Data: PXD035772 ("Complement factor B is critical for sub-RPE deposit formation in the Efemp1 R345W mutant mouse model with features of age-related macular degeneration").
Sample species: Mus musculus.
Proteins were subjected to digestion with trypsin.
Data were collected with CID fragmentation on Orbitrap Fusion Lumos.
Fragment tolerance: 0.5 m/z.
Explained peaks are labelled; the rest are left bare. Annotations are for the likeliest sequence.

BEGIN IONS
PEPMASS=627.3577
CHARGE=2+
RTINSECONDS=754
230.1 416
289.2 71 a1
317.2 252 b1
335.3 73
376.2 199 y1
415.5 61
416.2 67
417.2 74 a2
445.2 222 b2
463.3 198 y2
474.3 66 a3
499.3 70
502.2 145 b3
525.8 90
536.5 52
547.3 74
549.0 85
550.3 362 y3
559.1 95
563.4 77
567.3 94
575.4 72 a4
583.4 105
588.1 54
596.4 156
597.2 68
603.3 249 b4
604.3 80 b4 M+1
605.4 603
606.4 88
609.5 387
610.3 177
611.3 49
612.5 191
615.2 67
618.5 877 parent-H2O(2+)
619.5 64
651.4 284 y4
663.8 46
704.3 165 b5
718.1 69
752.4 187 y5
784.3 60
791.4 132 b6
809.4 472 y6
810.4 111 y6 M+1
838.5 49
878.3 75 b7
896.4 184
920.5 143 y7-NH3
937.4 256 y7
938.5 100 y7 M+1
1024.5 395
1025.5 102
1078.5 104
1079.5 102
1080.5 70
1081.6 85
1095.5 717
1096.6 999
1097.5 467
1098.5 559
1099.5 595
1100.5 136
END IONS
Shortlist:
1) [TMT6plex]-SQGTTSSK[TMT6plex]: very high, 99%
Mods: a TMT 6/10/11-plex tag on the N-terminus and a TMT 6/10/11-plex tag on K8 | Molecular formula: C46[13C]8H94N12[15N]2O19 | Intensity explained: 37% | From protein: HECT-type E3 ubiquitin transferase (Herc1, E9PZP8) | Protein positions: 2449-2456 | Observed mass: 1252.701 Da